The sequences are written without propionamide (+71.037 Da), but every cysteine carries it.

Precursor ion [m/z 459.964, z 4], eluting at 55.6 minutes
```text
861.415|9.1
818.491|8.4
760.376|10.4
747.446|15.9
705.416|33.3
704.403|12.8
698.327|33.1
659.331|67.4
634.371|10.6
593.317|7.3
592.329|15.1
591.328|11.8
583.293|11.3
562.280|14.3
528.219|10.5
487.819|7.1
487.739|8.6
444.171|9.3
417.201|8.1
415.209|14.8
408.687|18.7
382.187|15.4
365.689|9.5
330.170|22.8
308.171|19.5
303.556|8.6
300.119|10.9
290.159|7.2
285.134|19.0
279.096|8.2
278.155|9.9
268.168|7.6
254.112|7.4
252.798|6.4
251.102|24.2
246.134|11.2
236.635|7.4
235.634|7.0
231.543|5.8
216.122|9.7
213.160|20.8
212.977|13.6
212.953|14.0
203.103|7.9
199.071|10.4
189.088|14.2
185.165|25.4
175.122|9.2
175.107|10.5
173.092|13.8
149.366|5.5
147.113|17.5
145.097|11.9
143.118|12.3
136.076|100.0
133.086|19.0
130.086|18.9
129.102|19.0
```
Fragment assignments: 136.076 -> Y immonium; 659.331 -> y5; 698.327 -> b6; 251.102 -> internal DY-CO; 330.170 -> y5^2; 308.171 -> b3; 285.134 -> internal HF; 129.102 -> y1-H2O; 130.086 -> y1-NH3; 147.113 -> y1; 382.187 -> internal PFH; 415.209 -> y3; 562.280 -> y4; 143.118 -> a2; 583.293 -> b5; 175.107 -> internal TT-CO; 528.219 -> internal HFQD; 760.376 -> y6; 278.155 -> y2; 861.415 -> y7; 279.096 -> internal DY; 203.103 -> internal TT; 290.159 -> b3-H2O
Match: GIHFQDYDTTPFHMK
Confidence: very high, 99%
Other possibilities: none
Calculated mass: 1835.8301 Da; Bonds covered: 10 of 14; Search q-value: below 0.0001; Organism: Bos taurus; Residues whose order the peaks leave open: G1-H3, F4-Q5, Y7-D8

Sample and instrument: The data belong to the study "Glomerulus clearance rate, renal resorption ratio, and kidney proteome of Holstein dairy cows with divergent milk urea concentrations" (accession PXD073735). The biological material was derived from Bos taurus. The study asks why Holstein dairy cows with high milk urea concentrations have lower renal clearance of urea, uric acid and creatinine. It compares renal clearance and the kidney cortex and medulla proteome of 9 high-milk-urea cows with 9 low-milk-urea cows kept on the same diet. Recorded for this sample: strain: German Holstein; material: kidney cortex and medulla; medium: total mixed ration, 15% crude protein. The digestion used trypsin. Instrument | Q Exactive HF.